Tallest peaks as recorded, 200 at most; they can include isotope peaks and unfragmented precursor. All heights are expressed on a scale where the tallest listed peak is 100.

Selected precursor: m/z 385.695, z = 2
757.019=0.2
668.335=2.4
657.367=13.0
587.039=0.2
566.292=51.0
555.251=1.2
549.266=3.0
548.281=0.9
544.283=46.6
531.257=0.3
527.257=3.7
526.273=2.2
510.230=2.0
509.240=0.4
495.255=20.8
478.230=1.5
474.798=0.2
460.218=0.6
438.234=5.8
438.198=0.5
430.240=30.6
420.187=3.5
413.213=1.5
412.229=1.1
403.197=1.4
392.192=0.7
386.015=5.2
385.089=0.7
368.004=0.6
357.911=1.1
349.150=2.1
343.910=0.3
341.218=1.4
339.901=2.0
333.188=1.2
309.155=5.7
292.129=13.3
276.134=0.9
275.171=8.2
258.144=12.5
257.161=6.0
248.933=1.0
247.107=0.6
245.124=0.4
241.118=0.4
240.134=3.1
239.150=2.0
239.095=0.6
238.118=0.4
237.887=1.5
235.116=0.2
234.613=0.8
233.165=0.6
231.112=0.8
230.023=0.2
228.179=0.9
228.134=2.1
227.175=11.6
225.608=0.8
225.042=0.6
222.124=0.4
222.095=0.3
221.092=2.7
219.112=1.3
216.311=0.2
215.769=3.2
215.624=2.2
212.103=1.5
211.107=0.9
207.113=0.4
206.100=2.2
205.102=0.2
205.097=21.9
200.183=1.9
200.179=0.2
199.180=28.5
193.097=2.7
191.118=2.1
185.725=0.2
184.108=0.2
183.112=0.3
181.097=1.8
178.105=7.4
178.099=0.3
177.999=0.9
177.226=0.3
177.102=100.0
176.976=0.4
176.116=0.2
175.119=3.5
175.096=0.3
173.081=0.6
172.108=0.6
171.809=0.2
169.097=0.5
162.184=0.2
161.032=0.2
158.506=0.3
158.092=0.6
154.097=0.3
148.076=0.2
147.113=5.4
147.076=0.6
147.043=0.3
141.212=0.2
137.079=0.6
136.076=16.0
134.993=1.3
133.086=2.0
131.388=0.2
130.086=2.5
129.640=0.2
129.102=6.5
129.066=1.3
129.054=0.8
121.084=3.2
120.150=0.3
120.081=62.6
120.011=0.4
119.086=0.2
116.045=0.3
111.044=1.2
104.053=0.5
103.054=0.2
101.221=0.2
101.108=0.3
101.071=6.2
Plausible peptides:
1) GFAGYQK	almost certain
Formula: C36H51N9O10
Calculated mass: 769.3759 Da
Explained intensity: 62%
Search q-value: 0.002
Taxon: Synechocystis sp.
Precursor neutral mass: 769.375 Da
Order taken from the database: G1-F2
Ions assigned:
y1 +K 147.113
y2 +Q 275.171
y3 +Y 438.234
y4 +G 495.255
y5 +A 566.292
b2 +GF 205.097
b3 +A 276.134
y1-H2O 129.102
y1-NH3 130.086
y2-H2O 257.161
y2-NH3 258.144
y4-NH3 478.230
y5-NH3 549.266
a2 177.102
int(AG) 129.066
int(FA-CO) 191.118
int(GY-CO) 193.097
int(FA) 219.112
int(GY) 221.092
int(YQ) 292.129
int(GYQ) 349.150
int(AGYQ) 420.187
Imm-Q 101.071
Imm-K 101.108
Imm-F 120.081
Imm-Y 136.076
Imm-F isotope 121.084
Imm-Y isotope 137.079
b2 isotope 206.100
int(GY) isotope 222.095

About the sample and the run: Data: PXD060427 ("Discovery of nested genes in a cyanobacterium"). Biological source: Synechocystis sp. PCC 6803. Sample details: strain: PCC 6803 wild type; material: cells; genotype: wild type carrying rhamnose-inducible FLAG-tagged protein plasmid; medium: CD medium, high-density cultivation; time: 24 h after rhamnose induction; extract: anti-FLAG co-immunoprecipitation eluate. The protein sample was treated with trypsin for digestion. The spectra were recorded on Q Exactive HF. The software merged each recognised isotope cluster into one peak at charge 1.